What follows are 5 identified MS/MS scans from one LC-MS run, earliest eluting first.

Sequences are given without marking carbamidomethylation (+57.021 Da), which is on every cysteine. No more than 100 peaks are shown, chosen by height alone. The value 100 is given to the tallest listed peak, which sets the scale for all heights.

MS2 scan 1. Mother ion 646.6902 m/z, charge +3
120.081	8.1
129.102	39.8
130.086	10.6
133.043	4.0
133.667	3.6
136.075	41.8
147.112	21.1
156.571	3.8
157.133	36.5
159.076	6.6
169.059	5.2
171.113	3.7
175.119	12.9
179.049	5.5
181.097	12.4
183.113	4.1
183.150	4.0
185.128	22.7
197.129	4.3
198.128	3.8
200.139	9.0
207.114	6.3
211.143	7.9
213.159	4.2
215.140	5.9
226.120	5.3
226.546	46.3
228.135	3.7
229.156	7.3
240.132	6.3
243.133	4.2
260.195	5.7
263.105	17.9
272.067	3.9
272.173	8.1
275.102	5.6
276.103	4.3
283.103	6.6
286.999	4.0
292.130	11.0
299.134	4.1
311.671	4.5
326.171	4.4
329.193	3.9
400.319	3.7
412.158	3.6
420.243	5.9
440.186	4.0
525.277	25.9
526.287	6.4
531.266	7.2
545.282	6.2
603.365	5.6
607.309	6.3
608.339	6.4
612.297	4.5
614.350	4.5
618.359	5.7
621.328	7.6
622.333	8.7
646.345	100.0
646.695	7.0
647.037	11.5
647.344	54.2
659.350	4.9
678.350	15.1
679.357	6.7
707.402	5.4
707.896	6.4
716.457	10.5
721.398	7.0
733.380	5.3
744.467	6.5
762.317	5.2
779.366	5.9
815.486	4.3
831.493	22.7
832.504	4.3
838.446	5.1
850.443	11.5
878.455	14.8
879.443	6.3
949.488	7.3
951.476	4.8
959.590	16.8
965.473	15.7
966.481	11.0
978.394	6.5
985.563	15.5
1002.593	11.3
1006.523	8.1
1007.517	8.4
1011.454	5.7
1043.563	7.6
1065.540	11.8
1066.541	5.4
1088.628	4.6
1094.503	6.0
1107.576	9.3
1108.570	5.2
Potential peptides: {"GVRPDPVEDEKIETLIK": "high, 99%"}
Calculated monoisotopic mass: 1937.0470 Da | Error: +0.9 ppm | Backbone bonds with an ion: 10 of 16 | Source protein: Nitroreductase (CBS1_09645, A0ABX5QU80) | Taxon: Fervidobacterium changbaicum | Residues whose order the peaks leave open: G1-D5, E13-L15
Marked peaks:
mz,ion
129.102,a2
525.277,b5
147.112,y1
965.473,b9
850.443,b8
966.481,b9 13C
130.086,y1-NH3
716.457,y6
622.333,b6
229.156,y4-NH3++
721.398,b7
1094.503,b10
260.195,y2
603.365,y5
707.402,y12++
659.350,b12-H2O++
1088.628,y9
311.671,b6++
326.171,int PVE

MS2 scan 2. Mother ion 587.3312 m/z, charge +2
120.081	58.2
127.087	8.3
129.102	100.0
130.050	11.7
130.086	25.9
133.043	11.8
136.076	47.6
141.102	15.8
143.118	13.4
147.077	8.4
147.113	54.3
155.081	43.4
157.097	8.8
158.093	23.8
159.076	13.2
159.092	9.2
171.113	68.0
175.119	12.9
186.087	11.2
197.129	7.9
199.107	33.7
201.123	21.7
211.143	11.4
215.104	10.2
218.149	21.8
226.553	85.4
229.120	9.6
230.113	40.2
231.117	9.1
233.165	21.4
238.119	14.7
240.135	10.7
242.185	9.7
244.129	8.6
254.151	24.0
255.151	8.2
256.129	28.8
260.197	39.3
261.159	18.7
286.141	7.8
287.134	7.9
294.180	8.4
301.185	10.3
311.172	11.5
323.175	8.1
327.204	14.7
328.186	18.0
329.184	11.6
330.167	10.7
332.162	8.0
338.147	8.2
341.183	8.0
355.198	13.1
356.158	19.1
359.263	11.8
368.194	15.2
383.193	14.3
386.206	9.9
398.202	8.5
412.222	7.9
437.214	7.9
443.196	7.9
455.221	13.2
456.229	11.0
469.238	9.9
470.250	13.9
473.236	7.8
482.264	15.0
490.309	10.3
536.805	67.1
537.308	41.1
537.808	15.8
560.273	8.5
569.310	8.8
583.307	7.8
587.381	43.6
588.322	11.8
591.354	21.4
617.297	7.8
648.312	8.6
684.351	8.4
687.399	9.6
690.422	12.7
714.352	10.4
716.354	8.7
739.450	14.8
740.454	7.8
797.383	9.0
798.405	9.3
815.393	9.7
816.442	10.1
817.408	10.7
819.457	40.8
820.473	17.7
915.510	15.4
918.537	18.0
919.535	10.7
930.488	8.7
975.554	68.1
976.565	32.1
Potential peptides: {"TPGVEVTMVLK": "high, 99%"}
Calculated monoisotopic mass: 1172.6475 Da | Error: +0.3 ppm | Backbone bonds with an ion: 10 of 10 | Source protein: ABC transporter permease (CBS1_08480, A0AAE5XBM2) | Taxon: Fervidobacterium changbaicum | Residues whose order the peaks leave open: none
Marked peaks:
mz,ion
129.102,y1-H2O
975.554,y9
171.113,a2
536.805,y10++
147.113,y1
537.308,y10++ 13C
819.457,y7
260.197,y2
199.107,b2
976.565,y9 13C
256.129,b3
130.086,y1-NH3
254.151,int PGV
591.354,y5
328.186,int VEV
918.537,y8
537.808,y10++ 13C2
482.264,int PGVEV
238.119,b3-H2O
327.204,a4
383.193,int PGVE
355.198,b4
690.422,y6
359.263,y3
330.167,int EVT
919.535,y8 13C
490.309,y4
815.393,b8
242.185,y2-H2O
797.383,b8-H2O
684.351,b7
332.162,int VTM
583.307,b6
286.141,int GVE

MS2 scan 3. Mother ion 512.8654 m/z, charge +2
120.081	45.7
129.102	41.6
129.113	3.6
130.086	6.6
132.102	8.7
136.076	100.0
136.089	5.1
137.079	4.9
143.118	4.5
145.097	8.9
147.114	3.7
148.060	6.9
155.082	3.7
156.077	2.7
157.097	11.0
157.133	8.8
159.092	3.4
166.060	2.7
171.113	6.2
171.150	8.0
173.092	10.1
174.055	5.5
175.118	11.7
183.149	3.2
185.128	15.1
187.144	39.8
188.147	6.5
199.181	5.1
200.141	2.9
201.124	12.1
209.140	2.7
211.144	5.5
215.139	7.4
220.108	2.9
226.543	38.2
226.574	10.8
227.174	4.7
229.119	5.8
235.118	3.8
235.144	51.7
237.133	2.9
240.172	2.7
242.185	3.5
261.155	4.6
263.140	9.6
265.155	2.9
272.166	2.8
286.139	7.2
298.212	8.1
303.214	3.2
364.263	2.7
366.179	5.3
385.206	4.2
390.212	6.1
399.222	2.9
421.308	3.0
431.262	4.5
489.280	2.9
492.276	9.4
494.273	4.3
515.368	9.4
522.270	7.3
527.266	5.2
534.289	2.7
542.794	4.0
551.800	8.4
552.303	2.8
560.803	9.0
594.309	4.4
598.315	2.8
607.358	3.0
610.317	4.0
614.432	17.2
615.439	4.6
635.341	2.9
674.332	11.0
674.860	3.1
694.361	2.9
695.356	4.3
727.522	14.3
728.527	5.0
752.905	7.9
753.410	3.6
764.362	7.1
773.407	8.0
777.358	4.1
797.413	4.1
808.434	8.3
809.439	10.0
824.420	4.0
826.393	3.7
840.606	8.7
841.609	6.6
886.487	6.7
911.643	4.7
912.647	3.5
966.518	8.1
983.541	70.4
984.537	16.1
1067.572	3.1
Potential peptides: {"IALLVVLKR": "fairly high, 90%"}
Calculated monoisotopic mass: 1023.7168 Da | Error: -0.6 ppm | Backbone bonds with an ion: 7 of 8 | Source protein: YitT family protein (CBS1_09680, A0ABX5QU90) | Taxon: Fervidobacterium changbaicum | Residues whose order the peaks leave open: V6-L7
Marked peaks:
mz,ion
614.432,y5
185.128,b2
727.522,y6
175.118,y1
515.368,y4
157.133,a2
840.606,y7
298.212,b3
841.609,y7 13C
728.527,y6 13C
911.643,y8
615.439,y5 13C
129.113,imm R
912.647,y8 13C
303.214,y2
364.263,y6++

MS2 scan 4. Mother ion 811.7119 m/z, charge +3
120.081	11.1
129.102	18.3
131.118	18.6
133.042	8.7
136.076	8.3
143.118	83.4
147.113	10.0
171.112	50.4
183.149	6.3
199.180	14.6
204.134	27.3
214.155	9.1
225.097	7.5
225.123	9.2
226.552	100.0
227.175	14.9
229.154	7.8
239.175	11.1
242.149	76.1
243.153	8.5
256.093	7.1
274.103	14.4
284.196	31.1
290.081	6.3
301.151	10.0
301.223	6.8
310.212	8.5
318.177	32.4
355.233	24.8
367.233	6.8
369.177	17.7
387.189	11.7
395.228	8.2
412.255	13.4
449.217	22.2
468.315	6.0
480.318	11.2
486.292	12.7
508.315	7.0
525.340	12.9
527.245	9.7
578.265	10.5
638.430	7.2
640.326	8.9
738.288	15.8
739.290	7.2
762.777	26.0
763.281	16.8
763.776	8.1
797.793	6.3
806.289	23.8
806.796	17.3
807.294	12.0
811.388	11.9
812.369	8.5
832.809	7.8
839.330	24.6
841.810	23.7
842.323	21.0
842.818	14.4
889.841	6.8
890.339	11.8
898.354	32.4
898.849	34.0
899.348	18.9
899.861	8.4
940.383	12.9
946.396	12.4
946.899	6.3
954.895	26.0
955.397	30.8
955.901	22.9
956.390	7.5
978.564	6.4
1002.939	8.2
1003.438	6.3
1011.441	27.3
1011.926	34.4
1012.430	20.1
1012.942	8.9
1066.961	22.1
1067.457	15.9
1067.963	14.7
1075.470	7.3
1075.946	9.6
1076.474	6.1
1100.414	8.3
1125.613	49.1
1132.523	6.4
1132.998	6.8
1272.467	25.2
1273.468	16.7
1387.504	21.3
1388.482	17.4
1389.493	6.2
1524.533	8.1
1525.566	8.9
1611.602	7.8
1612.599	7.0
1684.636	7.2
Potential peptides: {"GILQLLLASHDGDCTTCEMNGK": "high, 99%"}
Calculated monoisotopic mass: 2432.1134 Da | Error: +0.2 ppm | Backbone bonds with an ion: 19 of 21 | Source protein: 4Fe-4S dicluster domain-containing protein (CBS1_01710, A0ABX5QQC3) | Taxon: Fervidobacterium changbaicum | Residues whose order the peaks leave open: G1-I2, G12-D13
Marked peaks:
mz,ion
143.118,a2
242.149,int LQ
171.112,b2
898.849,y16++ 13C
318.177,y3
898.354,y16++
284.196,b3
955.397,y17++ 13C
204.134,y2
1011.441,y18++
762.777,y13++
954.895,y17++
1272.467,y11
355.233,int ILQ
839.330,y7
806.289,y14++
841.810,y15++
955.901,y17++ 13C2
449.217,y4
1066.961,y19-NH3++
1387.504,y12
899.348,y16++ 13C2
129.102,y1-H2O
806.796,y14++ 13C
763.281,y13++ 13C
1273.468,y11 13C
1067.457,y19-NH3++ 13C
738.288,y6
227.175,int IL
1067.963,y19-NH3++ 13C2
199.180,int IL-CO
412.255,b4
525.340,b5
940.383,y8
946.396,y17-NH3++
807.294,y14++ 13C2
890.339,y16-NH3++ 13C
578.265,y5
147.113,y1
301.151,y3-NH3
214.155,int LQ-CO
133.042,imm C(cam)
243.153,int LQ 13C
1100.414,y9
395.228,b4-NH3
1002.939,y18-NH3++
763.776,y13++ 13C2
1524.533,y13
832.809,y15-H2O++
1611.602,y14
225.097,int SH
1075.470,y19++
739.290,y6 13C
638.430,b6
508.315,b5-NH3
1612.599,y14 13C
889.841,y16-NH3++
290.081,int CE
1003.438,y18-NH3++ 13C
797.793,y14-NH3++
946.899,y17-NH3++ 13C
468.315,int ILQL

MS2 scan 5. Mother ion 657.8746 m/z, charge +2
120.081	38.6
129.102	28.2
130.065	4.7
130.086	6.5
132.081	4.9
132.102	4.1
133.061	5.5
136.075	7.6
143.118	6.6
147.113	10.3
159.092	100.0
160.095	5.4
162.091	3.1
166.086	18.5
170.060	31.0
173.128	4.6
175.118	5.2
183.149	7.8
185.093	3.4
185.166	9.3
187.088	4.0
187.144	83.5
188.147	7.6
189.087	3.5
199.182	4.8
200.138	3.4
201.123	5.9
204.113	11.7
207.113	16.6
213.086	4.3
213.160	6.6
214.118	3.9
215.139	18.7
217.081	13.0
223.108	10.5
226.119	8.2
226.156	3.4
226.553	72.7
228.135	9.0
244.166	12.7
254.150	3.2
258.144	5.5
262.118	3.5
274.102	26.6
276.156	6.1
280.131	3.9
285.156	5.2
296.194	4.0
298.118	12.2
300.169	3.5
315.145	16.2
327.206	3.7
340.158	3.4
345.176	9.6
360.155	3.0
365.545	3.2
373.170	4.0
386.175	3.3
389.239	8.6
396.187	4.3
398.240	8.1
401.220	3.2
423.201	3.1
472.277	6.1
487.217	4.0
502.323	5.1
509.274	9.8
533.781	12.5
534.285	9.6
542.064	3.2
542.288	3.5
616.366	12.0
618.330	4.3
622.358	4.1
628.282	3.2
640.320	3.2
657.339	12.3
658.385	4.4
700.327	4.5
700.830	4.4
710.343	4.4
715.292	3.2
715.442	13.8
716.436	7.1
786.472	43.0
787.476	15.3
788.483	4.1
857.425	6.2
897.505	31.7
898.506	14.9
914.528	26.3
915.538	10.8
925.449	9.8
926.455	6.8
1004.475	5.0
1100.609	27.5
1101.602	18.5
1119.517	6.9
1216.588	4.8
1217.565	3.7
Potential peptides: {"TLWQAVNLLEK": "high, 99%"}
Calculated monoisotopic mass: 1313.7343 Da | Error: +0.2 ppm | Backbone bonds with an ion: 8 of 10 | Source protein: ABC transporter ATP-binding protein (CBS1_00750, A0ABX5QQ22) | Taxon: Fervidobacterium changbaicum | Residues whose order the peaks leave open: T1-L2, A5-V6
Marked peaks:
mz,ion
159.092,imm W
187.144,a2
786.472,y7
897.505,y8-NH3
129.102,y1-H2O
1100.609,y9
914.528,y8
215.139,b2
787.476,y7 13C
898.506,y8-NH3 13C
616.366,y5
915.538,y8 13C
147.113,y1
389.239,y3
398.240,int AVNL
188.147,a2 13C
130.086,y1-NH3
276.156,y2
258.144,y2-H2O
160.095,imm W 13C
285.156,int AVN
502.323,y4
788.483,y7 13C2
401.220,b3

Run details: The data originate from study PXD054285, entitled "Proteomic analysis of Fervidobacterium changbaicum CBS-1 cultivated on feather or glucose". Sample source (organism): Fervidobacterium changbaicum. Sample details: strain: CBS-1; genome: CP026721. Peptides were generated by digestion with trypsin. Measurements were performed with Orbitrap Exploris 480 as the instrument.